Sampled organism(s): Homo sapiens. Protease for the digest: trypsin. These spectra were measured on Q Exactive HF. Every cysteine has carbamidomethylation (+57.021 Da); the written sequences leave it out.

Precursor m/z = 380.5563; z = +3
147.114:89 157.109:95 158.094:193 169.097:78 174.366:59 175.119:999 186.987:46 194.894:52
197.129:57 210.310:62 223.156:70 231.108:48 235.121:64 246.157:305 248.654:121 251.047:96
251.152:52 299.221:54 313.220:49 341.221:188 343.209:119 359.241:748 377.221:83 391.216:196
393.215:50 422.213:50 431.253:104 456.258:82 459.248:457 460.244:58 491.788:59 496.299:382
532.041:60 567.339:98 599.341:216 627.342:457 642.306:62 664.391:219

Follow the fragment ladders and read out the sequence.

At charge 3+, a precursor m/z of 380.5563 gives a neutral mass of 1138.647 Da.

Beginning at water plus a proton (19.018), read the y ions from the C-terminus:
y1 175.119: +156.101 = R
y2 246.157: +71.038 = A
y3 359.241: +113.084 = L/I
y4 496.299: +137.058 = H
y5 567.339: +71.040 = A
y6 664.391: +97.052 = P
From the end of the y ladder to the whole peptide (MH+): 475.26 = an unassigned stretch

Putting the steps together: <gap 475.26>PAHLAR. This is not a full sequence. Each L may be isoleucine.

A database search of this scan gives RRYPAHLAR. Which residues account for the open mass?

475.26: RRY, 475.266 by calculation
The whole peptide comes to 1138.647 Da, against 1138.647 measured.

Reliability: high, 99%
Annotated peaks:
ion	m/z
y1 +R	175.119
y2 +A	246.157
y3 +L	359.241
y4 +H	496.299
y4++	248.654
y5 +A	567.339
y6 +P	664.391
b2++ +RR	157.109
b6++	391.216
y1-NH3	158.094
b3-NH3	459.248
b5-NH3	627.342
internal PA	169.097
internal HL-CO	223.156
internal HL	251.152